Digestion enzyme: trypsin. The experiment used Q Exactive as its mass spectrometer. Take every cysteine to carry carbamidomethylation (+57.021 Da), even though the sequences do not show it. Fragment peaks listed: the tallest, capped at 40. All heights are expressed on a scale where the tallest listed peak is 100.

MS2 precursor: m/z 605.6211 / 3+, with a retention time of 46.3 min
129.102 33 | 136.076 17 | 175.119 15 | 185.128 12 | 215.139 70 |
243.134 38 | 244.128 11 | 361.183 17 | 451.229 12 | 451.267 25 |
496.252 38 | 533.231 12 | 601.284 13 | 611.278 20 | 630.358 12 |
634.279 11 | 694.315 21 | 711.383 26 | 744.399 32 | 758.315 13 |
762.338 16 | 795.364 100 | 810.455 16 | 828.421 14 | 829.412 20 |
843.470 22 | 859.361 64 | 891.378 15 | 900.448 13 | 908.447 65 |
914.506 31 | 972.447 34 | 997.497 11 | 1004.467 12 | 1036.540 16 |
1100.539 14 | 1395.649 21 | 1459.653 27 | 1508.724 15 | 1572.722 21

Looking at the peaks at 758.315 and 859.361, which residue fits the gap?
The residue mass of threonine (T) is 101.048, which matches the gap of 101.046.

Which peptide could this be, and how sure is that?
LEIDEDKITM[+15.9949]DSSFR, probability 99%

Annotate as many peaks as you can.
795.36 y7-64
215.14 a2
908.45 y8-64
859.36 y7
243.13 b2
496.25 y4
972.45 y8
1572.72 y13
694.32 y6-64
611.28 y5
1036.54 y9-64
175.12 y1
1508.72 y13-64
1100.54 y9
758.32 y6

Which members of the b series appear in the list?
b2.

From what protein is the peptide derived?
Acyl carrier protein (acpP, A0A0B7GWF3, Treponema phagedenis), residues 16 to 30.